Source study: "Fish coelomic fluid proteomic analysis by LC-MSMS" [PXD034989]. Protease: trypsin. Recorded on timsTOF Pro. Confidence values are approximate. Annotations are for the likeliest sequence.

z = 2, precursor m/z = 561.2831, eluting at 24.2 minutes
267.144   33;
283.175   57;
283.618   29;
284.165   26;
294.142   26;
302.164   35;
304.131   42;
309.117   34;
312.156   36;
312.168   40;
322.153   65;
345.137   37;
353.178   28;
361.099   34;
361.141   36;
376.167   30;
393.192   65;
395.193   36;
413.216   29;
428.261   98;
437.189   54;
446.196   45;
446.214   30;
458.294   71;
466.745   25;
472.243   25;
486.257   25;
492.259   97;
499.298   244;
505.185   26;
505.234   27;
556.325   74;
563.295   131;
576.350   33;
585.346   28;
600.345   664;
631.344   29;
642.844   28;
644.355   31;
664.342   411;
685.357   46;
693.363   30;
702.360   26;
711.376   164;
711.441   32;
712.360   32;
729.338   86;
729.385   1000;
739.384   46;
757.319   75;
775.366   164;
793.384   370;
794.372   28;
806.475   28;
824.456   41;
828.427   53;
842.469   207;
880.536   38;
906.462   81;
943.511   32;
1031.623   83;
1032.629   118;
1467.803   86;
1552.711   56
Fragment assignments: 322.153 (y(2)) | 376.167 (y(3)-NH3) | 393.192 (y(3)) | 428.261 (y(4)-CH4SO) | 492.259 (y(4)) | 499.298 (y(5)-CH4SO) | 563.295 (y(5)) | 600.345 (y(6)-CH4SO) | 664.342 (y(6)) | 729.385 (y(7)-CH4SO) | 775.366 (y(7)-H2O) | 793.384 (y(7)) | 842.469 (y(8)-CH4SO) | 906.462 (y(8))
Assignment: GGTLETAVAM[Oxidation]R
Match confidence: secure
Runners-up: none
Molecular formula: C45H80N14O17S
Theoretical neutral mass: 1120.5547 Da
Bond coverage: 7 of 10
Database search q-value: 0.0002
Neutral mass: 1120.552 Da
Order taken from the database: G1-T3, M10-R11